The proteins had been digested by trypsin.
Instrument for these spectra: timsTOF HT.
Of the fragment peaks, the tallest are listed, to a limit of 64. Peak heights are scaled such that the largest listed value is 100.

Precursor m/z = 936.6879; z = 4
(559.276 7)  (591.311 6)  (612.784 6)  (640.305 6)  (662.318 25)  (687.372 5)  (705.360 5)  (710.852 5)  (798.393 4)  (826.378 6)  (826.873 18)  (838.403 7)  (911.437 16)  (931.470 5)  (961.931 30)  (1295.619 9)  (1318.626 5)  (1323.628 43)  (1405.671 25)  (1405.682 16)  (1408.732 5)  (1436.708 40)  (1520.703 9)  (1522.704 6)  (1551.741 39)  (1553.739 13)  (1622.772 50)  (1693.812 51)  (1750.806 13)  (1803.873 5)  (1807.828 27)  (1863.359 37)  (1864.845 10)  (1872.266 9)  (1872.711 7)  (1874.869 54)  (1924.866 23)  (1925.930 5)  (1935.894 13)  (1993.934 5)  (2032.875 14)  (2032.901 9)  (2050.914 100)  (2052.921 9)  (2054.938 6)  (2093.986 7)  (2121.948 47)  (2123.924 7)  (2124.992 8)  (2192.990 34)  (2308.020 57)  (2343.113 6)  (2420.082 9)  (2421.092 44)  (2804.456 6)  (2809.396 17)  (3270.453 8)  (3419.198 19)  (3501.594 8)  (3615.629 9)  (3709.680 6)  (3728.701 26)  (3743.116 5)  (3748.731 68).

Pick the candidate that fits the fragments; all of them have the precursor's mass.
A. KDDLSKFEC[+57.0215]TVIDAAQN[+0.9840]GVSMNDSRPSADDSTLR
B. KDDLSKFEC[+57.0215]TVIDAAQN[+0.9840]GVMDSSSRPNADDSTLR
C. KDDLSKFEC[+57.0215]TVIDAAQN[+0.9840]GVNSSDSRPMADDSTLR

Option B. Totals of matched b and y ions: 22 for A, 25 for B and 22 for C.

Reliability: 0.90
Annotation: b5 at 559.276; y5 at 591.311; b10^2+ at 612.784; b11^2+ at 662.318; b6 at 687.372; y15^2+ at 826.378; b15-18^2+ at 838.403; b16^2+ at 911.437; y18^2+ at 961.931; y12 at 1318.626; b11 at 1323.628; y13 at 1405.671; b12 at 1436.708; y14 at 1520.703; b13 at 1551.741; b14 at 1622.772; b15 at 1693.812; y16 at 1750.806; b16-18 at 1803.873; y17 at 1807.828; b18 at 1993.934; y19-18 at 2032.901; y19 at 2050.914; y20 at 2121.948; y21 at 2192.990; y22 at 2308.020; y23 at 2421.092; y33 at 3615.629